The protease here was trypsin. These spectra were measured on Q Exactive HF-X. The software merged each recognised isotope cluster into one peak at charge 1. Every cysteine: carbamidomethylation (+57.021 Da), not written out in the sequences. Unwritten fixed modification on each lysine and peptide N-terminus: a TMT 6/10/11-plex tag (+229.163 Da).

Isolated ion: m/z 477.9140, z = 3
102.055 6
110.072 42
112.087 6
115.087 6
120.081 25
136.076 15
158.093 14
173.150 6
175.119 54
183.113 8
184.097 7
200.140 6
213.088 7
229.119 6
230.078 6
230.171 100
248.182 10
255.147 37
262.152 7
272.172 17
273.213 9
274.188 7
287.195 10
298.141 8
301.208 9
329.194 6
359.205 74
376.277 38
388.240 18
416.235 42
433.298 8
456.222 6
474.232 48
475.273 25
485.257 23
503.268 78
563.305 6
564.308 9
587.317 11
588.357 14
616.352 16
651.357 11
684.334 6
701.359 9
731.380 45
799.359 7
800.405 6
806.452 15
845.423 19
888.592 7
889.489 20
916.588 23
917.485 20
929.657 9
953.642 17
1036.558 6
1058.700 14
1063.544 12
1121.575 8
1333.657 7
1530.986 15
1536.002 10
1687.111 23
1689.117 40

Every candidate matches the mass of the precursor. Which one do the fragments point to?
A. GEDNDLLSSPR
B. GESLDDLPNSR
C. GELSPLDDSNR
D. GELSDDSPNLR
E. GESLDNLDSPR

GESLDNLDSPR, choice E. Totals of matched b and y ions: 5 for A, 8 for B, 4 for C, 6 for D and 12 for E.

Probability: 99%
Peak annotations: {"immonium E": 102.06, "immonium R-NH3": 112.09, "y1-NH3": 158.09, "y1": 175.12, "int(LD)": 229.12, "int(DN)": 230.08, "whole tag": 230.17, "y2-NH3": 255.15, "y2": 272.17, "b1": 287.20, "y3": 359.21, "a2": 388.24, "b2": 416.24, "y4-H2O": 456.22, "y4": 474.23, "a3": 475.27, "b3-H2O": 485.26, "b3": 503.27, "y5": 587.32, "a4": 588.36, "b4": 616.35, "y6-NH3": 684.33, "y6": 701.36, "b5": 731.38, "y7-NH3": 799.36, "b6": 845.42}